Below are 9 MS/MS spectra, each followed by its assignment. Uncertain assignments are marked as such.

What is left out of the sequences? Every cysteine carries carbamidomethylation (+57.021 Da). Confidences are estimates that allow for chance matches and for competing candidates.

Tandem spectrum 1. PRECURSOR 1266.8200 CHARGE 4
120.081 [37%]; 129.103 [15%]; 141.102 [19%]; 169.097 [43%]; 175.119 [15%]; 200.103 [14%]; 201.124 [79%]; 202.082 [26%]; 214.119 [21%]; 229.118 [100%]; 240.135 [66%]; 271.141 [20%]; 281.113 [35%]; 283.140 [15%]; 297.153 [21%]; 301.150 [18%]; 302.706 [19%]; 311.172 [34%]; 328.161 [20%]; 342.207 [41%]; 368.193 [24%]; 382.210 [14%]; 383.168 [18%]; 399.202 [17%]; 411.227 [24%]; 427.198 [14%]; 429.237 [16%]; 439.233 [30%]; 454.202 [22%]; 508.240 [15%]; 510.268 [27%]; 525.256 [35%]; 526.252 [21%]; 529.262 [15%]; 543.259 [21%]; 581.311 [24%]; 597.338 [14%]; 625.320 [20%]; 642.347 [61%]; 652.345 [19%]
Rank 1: none found
Precursor neutral mass: 5063.251 Da

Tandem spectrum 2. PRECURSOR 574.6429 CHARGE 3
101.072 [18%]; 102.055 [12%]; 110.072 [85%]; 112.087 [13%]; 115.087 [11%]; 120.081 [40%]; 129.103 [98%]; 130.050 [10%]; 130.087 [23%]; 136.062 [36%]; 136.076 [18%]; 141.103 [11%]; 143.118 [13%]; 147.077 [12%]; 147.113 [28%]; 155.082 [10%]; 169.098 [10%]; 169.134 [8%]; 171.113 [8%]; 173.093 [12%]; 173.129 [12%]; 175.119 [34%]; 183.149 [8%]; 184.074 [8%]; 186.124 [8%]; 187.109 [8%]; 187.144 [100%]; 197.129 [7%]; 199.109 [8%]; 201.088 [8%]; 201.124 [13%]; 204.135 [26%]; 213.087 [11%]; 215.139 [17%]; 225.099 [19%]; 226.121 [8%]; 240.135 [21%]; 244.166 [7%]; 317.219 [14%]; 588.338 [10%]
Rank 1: VPGAYKSPESFILEGK (confidence 25%); else KGFPLDAHELRADPR (confidence 10%)
Precursor neutral mass: 1720.907 Da
Labelled peaks (first sequence): 129.103: y1-H2O, 120.081: Imm-F, 147.113: y1, 204.135: y2, 130.087: y1-NH3, 136.076: Imm-Y, 102.055: Imm-E, 186.124: y2-H2O, 187.109: y2-NH3, 169.134: a2, 197.129: b2

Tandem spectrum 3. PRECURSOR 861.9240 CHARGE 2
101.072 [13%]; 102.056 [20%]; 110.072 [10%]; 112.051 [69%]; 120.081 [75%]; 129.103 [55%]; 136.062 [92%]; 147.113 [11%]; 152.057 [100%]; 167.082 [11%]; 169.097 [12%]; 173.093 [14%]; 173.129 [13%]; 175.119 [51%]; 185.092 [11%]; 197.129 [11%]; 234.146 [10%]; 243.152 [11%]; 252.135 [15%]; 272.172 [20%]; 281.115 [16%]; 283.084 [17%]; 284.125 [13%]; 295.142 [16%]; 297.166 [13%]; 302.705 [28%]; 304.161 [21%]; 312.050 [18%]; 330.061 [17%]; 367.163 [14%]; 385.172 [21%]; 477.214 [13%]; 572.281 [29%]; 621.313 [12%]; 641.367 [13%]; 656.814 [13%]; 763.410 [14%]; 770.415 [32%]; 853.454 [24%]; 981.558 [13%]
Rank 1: (ac)-ASTTQIKT(ph)PQEAVAR (confidence 80%)
Precursor neutral mass: 1721.833 Da
Labelled peaks: 175.119: y1, 770.415: y7, 853.454: y8-H3PO4, 385.172: b4-H2O, 102.056: Imm-E, 173.093: a2, 477.214: b8++, 284.125: b3-H2O, 981.558: y9-H3PO4, 101.072: Imm-Q

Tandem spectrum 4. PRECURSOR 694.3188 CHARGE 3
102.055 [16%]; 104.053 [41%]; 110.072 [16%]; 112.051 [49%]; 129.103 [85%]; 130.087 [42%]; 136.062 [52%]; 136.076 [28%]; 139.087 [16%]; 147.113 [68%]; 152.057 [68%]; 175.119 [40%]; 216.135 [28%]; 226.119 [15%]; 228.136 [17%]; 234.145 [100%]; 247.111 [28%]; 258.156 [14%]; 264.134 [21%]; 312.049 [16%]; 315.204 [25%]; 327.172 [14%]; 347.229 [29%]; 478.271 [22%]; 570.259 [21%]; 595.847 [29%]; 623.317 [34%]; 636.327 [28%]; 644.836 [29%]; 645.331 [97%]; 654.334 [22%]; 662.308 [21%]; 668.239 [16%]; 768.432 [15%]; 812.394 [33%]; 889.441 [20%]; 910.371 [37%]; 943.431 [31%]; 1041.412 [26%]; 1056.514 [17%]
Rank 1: not identified
Precursor neutral mass: 2079.935 Da

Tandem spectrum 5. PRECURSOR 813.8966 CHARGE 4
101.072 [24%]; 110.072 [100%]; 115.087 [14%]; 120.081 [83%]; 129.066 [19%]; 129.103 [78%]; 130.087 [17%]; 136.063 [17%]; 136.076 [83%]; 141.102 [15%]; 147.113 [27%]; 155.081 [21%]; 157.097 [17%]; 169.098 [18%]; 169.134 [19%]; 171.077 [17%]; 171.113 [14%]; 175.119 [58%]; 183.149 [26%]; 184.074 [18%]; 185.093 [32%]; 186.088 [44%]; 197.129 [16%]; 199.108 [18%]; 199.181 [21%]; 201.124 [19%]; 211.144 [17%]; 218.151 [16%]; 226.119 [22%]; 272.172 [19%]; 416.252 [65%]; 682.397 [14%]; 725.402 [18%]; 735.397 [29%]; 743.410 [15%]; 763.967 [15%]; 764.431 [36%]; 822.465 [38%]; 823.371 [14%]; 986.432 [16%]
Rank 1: unknown
Precursor neutral mass: 3251.557 Da

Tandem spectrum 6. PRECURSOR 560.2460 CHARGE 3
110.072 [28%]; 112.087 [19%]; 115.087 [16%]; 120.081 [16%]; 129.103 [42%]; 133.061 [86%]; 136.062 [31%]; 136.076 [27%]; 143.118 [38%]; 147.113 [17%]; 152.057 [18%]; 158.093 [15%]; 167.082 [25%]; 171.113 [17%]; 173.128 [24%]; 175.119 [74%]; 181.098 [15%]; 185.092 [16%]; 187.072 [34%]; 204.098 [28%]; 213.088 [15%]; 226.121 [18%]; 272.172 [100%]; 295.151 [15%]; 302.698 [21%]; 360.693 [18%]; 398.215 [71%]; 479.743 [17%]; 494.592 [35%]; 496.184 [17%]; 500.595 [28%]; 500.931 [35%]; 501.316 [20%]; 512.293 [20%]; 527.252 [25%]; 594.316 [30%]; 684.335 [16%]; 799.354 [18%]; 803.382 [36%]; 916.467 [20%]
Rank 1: no reliable match
Precursor neutral mass: 1677.716 Da

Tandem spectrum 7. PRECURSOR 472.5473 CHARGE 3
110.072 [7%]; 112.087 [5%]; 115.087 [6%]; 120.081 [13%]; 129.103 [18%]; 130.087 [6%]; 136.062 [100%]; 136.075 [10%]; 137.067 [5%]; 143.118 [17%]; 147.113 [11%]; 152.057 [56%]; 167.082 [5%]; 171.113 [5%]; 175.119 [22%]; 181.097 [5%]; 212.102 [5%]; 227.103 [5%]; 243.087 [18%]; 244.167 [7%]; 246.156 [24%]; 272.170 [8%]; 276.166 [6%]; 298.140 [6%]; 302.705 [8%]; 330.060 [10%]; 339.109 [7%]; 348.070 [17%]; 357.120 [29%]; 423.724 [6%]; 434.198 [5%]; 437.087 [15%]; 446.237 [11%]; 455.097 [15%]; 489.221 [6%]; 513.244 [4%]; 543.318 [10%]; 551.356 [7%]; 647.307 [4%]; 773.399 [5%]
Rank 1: TERTERT(ph)ESAR (confidence 20%); else TT(ph)PPYRDTQTR (confidence 15%)
Precursor neutral mass: 1414.620 Da
Labelled peaks (first sequence): 246.156: y2, 175.119: y1, 112.087: Imm-R-NH3, 773.399: b6

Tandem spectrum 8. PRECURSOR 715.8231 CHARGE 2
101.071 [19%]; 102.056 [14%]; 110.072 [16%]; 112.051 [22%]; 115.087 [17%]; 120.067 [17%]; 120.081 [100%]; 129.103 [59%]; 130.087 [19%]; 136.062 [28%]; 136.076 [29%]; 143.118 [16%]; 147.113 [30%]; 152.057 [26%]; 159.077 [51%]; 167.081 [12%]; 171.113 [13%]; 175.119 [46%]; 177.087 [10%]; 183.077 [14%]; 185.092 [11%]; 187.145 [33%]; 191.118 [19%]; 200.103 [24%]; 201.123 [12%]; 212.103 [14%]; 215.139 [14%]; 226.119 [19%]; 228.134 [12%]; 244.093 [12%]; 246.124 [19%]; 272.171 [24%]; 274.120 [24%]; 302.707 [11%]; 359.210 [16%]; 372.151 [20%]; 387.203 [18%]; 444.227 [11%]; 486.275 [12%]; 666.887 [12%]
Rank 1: no peptide assigned
Precursor neutral mass: 1429.632 Da

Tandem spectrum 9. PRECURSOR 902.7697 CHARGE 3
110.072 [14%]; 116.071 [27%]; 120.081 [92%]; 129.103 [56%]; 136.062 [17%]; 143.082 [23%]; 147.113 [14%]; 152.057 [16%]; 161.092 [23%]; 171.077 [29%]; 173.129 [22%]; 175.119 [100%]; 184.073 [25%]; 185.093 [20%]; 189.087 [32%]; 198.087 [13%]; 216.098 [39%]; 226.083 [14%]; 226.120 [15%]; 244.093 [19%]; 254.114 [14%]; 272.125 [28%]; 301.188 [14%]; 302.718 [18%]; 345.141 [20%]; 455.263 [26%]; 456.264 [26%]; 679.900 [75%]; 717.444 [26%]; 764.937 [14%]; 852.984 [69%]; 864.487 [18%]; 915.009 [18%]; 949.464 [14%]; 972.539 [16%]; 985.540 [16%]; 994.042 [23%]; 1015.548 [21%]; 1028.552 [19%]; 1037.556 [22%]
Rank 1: unknown
Precursor neutral mass: 2705.287 Da

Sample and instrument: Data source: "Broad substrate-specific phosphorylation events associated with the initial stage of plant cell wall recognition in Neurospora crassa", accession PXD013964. The sample under study is from Neurospora crassa. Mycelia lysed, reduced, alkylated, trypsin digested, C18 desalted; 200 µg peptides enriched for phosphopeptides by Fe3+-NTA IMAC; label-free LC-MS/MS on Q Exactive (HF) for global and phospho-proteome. The proteins had been digested by trypsin.